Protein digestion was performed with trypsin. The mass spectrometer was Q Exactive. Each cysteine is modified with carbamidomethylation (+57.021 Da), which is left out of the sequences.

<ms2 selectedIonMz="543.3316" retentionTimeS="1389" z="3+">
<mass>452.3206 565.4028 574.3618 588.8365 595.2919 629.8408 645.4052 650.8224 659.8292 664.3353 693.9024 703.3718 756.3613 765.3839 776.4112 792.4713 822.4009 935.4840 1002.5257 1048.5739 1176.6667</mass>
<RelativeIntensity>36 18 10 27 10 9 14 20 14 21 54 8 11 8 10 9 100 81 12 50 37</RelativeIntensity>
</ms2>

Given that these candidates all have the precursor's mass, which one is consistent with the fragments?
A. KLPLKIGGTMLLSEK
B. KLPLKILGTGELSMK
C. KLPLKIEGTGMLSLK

KLPLKILGTGELSMK, option B. The number of matched b and y ions is 6 for A, 9 for B and 6 for C.

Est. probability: 99%
Labelled peaks: 452.3206 -> b4; 588.8365 -> y11 2+; 664.3353 -> y6; 693.9024 -> y13 2+; 765.3839 -> y7; 822.4009 -> y8; 935.4840 -> y9; 1048.5739 -> y10; 1176.6667 -> y11